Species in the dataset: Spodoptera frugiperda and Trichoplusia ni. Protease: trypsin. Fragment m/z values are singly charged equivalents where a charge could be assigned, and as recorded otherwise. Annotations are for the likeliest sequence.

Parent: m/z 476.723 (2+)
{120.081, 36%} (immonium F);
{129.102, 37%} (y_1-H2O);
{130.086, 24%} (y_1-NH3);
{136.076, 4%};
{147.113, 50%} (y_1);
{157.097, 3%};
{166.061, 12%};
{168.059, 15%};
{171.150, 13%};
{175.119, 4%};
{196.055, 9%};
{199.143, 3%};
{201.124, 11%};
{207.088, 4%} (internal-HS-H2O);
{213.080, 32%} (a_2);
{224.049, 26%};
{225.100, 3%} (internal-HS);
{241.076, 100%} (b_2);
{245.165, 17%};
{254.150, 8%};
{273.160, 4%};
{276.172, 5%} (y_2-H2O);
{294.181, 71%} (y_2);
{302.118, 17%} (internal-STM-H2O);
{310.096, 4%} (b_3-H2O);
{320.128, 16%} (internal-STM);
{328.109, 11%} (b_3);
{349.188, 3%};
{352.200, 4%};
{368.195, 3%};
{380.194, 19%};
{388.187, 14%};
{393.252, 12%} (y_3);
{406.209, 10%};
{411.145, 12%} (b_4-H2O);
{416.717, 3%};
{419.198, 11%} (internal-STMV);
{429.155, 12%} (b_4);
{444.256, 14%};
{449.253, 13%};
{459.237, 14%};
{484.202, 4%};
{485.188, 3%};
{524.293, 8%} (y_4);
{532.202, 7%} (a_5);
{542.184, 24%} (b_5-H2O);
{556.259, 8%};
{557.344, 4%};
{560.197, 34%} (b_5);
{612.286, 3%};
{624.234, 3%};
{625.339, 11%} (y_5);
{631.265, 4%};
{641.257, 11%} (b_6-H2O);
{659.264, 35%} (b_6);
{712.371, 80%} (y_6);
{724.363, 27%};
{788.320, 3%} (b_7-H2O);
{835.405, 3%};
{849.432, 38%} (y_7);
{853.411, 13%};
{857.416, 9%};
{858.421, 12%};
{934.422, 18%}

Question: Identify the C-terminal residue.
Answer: That is lysine (K).

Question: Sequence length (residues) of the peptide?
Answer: The peptide is 8 residues long.

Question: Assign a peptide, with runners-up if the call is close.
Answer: CHSTMVFK - 99%

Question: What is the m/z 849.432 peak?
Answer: m/z 849.432 = y_7; the last 7 residues (HSTMVFK), charge 1+.

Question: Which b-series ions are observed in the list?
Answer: b2, b3, b4, b5 and b6.

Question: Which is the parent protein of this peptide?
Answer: Ubiquitin-ribosomal protein eS31 fusion protein (P68203, Spodoptera frugiperda), residues 144 to 151 (shared; other genes: 3).

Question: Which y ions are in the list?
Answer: y1, y2, y3, y4, y5, y6 and y7.